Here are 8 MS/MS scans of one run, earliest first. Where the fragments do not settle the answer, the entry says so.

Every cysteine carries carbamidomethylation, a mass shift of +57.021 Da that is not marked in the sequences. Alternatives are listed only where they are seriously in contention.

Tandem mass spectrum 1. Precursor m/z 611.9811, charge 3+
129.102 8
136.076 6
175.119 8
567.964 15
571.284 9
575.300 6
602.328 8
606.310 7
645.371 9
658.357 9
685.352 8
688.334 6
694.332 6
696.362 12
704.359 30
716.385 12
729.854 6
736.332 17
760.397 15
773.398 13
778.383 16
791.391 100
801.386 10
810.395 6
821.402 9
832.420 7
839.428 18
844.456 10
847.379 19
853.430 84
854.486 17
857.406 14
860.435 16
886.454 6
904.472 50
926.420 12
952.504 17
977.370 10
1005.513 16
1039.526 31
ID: KGEQELPGLTTEEKPR and a sodium ion in place of a proton (+21.982 Da), position not fixed by the fragments
Match confidence: 40%
Peak identities: 175.119 (y1); 575.300 (y10++); 696.362 (y12++); 760.397 (y13++); 853.430 (y15++); 685.352 (b6); 839.428 (b8); 952.504 (b9); 606.310 (prec-NH3+++)

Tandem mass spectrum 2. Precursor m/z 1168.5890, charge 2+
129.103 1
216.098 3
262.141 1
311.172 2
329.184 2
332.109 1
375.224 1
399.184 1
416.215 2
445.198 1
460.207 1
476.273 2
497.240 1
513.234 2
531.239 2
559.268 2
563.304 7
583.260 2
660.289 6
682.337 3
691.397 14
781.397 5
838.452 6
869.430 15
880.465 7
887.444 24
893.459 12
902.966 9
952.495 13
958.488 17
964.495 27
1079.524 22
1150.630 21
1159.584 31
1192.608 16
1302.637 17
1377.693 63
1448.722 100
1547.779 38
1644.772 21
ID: NTLSDEKVAGQIDASDKSTIDK isolated at M+1
Match confidence: 99%
Peak identities: 262.141 (y2); 375.224 (y3); 476.273 (y4); 563.304 (y5); 691.397 (y6); 893.459 (y8); 964.495 (y9); 1079.524 (y10); 1192.608 (y11); 1377.693 (y13); 1448.722 (y14); 1547.779 (y15); 838.452 (y16++); 902.966 (y17++); 216.098 (b2); 329.184 (b3); 416.215 (b4); 531.239 (b5); 660.289 (b6); 887.444 (b8); 958.488 (b9); 1644.772 (b16); 129.103 (y1-H2O); 1302.637 (y12-H2O); 311.172 (b3-H2O); 399.184 (b4-NH3); 513.234 (b5-H2O); 869.430 (b8-H2O); 1159.584 (prec-NH3++); 332.109 (internal-SDE); 460.207 (internal-SDEK)

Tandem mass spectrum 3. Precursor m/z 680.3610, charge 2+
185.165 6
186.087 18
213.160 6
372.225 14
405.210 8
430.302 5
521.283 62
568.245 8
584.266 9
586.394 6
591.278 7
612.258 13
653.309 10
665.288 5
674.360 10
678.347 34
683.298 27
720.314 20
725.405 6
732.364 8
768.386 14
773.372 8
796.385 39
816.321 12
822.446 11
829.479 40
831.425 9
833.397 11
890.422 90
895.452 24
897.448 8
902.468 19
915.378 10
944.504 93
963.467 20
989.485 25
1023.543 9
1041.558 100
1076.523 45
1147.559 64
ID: ANMPN(deam)GGEGVALVK isolated at M+2
Match confidence: 75%
Peak identities: 430.302 (y4); 586.394 (y6); 829.479 (y9); 944.504 (y10); 1041.558 (y11); 521.283 (y11++); 186.087 (b2); 1023.543 (y11-H2O)

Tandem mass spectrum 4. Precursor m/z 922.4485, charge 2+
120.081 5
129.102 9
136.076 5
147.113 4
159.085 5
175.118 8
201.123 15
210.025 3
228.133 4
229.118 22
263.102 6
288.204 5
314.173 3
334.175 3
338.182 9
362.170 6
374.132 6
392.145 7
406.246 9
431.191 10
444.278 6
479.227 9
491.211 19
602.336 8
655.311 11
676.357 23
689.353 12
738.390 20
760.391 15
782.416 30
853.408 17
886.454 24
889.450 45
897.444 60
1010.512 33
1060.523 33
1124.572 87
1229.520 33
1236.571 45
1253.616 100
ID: VEFDVENIDYNVMKK isolated at M+1
Match confidence: 99%
Peak identities: 147.113 (y1); 406.246 (y3); 782.416 (y6); 897.444 (y7); 1124.572 (y9); 1253.616 (y10); 229.118 (b2); 491.211 (b4); 129.102 (y1-H2O); 602.336 (y5-NH3); 201.123 (a2); 228.133 (internal-NI); 263.102 (internal-FD); 362.170 (internal-FDV); 374.132 (internal-EFD-H2O); 392.145 (internal-EFD); 120.081 (Imm-F); 136.076 (Imm-Y)

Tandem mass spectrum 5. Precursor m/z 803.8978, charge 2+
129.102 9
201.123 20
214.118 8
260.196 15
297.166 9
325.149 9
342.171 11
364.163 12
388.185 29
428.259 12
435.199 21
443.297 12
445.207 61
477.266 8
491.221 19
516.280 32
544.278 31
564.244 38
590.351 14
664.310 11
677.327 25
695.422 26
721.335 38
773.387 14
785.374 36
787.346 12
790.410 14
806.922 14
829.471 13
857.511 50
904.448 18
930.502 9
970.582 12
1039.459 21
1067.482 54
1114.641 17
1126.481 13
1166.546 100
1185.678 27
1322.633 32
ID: VNAGVVM(diox)NLIEACGK
Match confidence: 90%
Peak identities: 364.163 (y3); 435.199 (y4); 564.244 (y5); 677.327 (y6); 790.410 (y7); 904.448 (y8); 1067.482 (y9); 1166.546 (y10); 1322.633 (y12); 214.118 (b2); 342.171 (b4); 129.102 (y1-H2O); 773.387 (y7-NH3); 325.149 (b4-NH3)

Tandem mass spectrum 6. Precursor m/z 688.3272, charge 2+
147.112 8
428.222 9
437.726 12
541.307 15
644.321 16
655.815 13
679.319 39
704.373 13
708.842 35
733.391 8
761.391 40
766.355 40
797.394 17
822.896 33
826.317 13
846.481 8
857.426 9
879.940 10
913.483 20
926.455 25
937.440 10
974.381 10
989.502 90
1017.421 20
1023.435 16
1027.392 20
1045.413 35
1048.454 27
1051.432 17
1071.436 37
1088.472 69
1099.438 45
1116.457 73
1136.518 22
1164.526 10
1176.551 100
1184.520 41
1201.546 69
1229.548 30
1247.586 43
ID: QASYEEIMAALK and a sodium ion in place of a proton (+21.982 Da), position not fixed by the fragments
Match confidence: 90%
Peak identities: 147.112 (y1); 926.455 (y8); 1176.551 (y10); 1247.586 (y11); 974.381 (b8); 1045.413 (b9); 1116.457 (b10); 1229.548 (b11); 826.317 (b7-NH3); 1099.438 (b10-NH3); 1017.421 (a9); 1201.546 (a11); 679.319 (prec-H2O++)

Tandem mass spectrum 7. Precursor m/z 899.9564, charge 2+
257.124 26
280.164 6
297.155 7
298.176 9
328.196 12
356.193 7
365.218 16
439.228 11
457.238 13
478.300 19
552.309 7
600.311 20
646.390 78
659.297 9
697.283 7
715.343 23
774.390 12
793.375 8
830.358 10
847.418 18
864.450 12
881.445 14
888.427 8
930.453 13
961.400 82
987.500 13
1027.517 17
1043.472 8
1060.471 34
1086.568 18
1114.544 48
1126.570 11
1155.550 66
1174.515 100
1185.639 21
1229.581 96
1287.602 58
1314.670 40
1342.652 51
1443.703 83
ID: AANVTIDSYW(diox)PALFAK
Match confidence: 90%
Peak identities: 365.218 (y3); 478.300 (y4); 646.390 (y6); 864.450 (y7); 1027.517 (y8); 1114.544 (y9); 1229.581 (y10); 1342.652 (y11); 1443.703 (y12); 257.124 (b3); 356.193 (b4); 457.238 (b5); 847.418 (y7-NH3); 439.228 (b5-H2O); 552.309 (b6-H2O); 328.196 (a4)

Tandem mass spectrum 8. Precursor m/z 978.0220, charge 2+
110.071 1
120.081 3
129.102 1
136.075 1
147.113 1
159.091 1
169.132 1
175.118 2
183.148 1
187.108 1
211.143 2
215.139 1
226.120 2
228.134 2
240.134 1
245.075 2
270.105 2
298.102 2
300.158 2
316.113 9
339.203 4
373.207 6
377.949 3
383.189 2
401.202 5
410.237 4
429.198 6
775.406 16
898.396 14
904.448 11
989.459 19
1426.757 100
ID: EDAIVPQLAIEVLGEETK isolated at M+1
Match confidence: 90%
Peak identities: 147.113 (y1); 775.406 (y7); 904.448 (y8); 1426.757 (y13); 245.075 (b2); 316.113 (b3); 429.198 (b4); 129.102 (y1-H2O); 298.102 (b3-H2O); 401.202 (a4); 339.203 (internal-PQL); 410.237 (internal-PQLA)

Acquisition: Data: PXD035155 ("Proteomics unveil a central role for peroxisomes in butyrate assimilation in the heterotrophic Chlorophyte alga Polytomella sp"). The specimen is from Polytomella sp. SAG 198.80. Sample details: strain: SAG 198.80; material: cells; medium: HBP medium with butyrate (1 gC/L); time: exponential growth phase. Protease for the digest: trypsin. The peptides were measured on Q Exactive HF.